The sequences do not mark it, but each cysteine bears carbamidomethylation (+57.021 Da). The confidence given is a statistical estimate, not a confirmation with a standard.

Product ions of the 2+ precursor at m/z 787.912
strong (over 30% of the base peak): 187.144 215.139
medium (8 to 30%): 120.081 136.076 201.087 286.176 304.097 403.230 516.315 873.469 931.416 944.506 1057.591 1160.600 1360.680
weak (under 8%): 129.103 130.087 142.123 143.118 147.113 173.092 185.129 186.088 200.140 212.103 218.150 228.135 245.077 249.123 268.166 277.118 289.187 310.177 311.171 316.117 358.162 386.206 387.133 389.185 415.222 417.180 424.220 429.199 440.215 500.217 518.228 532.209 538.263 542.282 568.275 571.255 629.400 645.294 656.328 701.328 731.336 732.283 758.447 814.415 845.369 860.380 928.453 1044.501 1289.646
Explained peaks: b2 = 304.097, a3 = 389.185, b3 = 417.180, b4-H2O = 500.217, y4 = 516.315, b4 = 518.228, b5-H2O = 571.255, y5 = 629.400, y6 = 758.447, y7 = 873.469, y9 = 1057.591
Match: (ac)-M(ox)NLTALDELVELR
Confidence: 99%
Modifications: acetylation on the N-terminus and oxidation on M1 | Chemical formula: C67H115N17O24S | Matched intensity: 17% | Bonds covered: 7 of 12 | Measured neutral mass: 1573.809 Da

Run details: The sample was digested using trypsin. Fragmentation was carried out by HCD.